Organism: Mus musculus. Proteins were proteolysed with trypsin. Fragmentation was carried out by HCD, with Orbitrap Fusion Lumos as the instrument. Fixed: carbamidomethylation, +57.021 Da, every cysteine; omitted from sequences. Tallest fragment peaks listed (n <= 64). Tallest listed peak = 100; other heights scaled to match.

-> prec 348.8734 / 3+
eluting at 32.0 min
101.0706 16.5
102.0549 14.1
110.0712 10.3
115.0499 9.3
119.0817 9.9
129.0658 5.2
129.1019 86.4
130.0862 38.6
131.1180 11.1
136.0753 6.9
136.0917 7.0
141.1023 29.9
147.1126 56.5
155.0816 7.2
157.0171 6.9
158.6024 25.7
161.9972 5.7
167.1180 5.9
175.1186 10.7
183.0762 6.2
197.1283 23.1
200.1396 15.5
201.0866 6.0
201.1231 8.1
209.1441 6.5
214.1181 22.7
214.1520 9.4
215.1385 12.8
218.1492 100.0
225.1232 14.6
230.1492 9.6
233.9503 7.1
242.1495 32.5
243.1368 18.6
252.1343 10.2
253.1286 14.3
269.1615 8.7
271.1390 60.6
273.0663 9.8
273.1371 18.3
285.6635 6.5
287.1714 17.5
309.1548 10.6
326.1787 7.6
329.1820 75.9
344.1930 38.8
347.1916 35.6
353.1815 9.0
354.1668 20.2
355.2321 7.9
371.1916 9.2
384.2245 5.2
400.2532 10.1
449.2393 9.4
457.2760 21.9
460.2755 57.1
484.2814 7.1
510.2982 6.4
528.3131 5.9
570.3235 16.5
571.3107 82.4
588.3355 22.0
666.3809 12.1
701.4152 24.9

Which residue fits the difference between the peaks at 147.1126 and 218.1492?
A gap of 71.0366 fits alanine (A), residue mass 71.0371.

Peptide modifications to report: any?
Yes (a diglycine remnant of ubiquitin on K2).

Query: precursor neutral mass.
Take the m/z, subtract 1.00728, multiply what remains by 3, and you get 1043.598 Da.

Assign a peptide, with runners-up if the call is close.
TK(gg)IQLEAK, very high

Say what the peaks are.
218.15	y2
129.10	y1-H2O
571.31	y5-NH3
329.18	y3-H2O
460.28	y4
147.11	y1
344.19	b2
130.09	y1-NH3
347.19	y3
242.15	IQ internal
701.42	y6
588.34	y5
457.28	b3
101.07	imm Q
570.32	y5-H2O
200.14	y2-H2O
102.05	imm E
371.19	QLE internal
353.18	QLE-H2O internal
201.12	y2-NH3
355.23	IQL internal
326.18	b2-H2O
285.66	y5-H2O 2+
183.08	EA-H2O internal
201.09	EA internal